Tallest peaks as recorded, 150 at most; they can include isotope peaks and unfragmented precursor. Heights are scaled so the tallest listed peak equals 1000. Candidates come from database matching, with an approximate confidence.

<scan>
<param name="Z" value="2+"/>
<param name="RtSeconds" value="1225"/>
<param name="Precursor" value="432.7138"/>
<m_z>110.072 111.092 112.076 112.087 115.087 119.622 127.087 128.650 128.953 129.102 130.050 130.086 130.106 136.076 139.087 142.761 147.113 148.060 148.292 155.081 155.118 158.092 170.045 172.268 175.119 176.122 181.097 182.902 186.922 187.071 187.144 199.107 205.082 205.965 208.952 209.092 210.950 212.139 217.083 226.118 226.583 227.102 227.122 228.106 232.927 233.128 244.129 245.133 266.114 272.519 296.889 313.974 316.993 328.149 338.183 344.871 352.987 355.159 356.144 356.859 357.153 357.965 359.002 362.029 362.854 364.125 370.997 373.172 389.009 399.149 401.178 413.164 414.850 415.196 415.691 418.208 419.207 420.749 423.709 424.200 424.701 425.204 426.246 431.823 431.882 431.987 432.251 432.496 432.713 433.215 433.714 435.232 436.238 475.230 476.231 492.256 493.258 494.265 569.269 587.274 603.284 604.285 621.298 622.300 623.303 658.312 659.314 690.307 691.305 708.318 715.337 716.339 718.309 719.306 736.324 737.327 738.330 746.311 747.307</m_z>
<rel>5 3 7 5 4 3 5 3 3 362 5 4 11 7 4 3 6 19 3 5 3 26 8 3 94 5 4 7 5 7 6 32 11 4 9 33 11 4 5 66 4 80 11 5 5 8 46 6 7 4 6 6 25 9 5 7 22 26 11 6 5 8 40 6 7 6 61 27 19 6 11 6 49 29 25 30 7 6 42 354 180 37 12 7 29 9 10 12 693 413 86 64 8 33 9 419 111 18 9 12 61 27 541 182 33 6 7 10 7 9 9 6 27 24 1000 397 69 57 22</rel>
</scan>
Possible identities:
* KDEGPYR	0.99
Mods: none
Chemical formula: C37H57N11O13
Mass error: -0.8 ppm
Explained intensity: 82%
Bond coverage: 6 of 6
Protein: Pro-opiomelanocortin (POMC, P01189)
Location: 216-222
Species: Homo sapiens
Observed mass: 863.413 Da
Marked peaks:
y6: 736.324
precursor++: 432.713
y5: 621.298
y4: 492.256
precursor++ isotope: 433.215
y6 isotope: 737.327
precursor-NH3++: 424.200
y5 isotope: 622.300
precursor-NH3++ isotope: 424.701
y4 isotope: 493.258
y1: 175.119
precursor++ 2nd isotope: 433.714
b2-NH3: 227.102
y6 2nd isotope: 738.330
b2-H2O: 226.118
y3: 435.232
y5-H2O: 603.284
b2: 244.129
precursor-H2O++: 423.709
precursor-NH3++ 2nd isotope: 425.204
y4-NH3: 475.230
y5 2nd isotope: 623.303
y3-NH3: 418.208
y5-H2O isotope: 604.285
b3: 373.172
y6-H2O: 718.309
b3-H2O: 355.159
y1-NH3: 158.092
y6-H2O isotope: 719.306
y4 2nd isotope: 494.265
b3-NH3: 356.144
b2-H2O isotope: 227.122
b6: 690.307
y4-NH3 isotope: 476.231
y3 isotope: 436.238
b6 isotope: 691.305
immonium Y: 136.076
y3-NH3 isotope: 419.207
EG internal: 187.071
b4-NH3: 413.164
b2 isotope: 245.133
DEGP internal: 399.149
y1 isotope: 176.122
immonium R-NH3: 112.087
y2: 338.183
b2-NH3 isotope: 228.106
GP internal: 155.081
GP-CO internal: 127.087

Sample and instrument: Sample origin: Homo sapiens. Enzyme used for proteolysis: trypsin. Spectra were acquired by HCD fragmentation.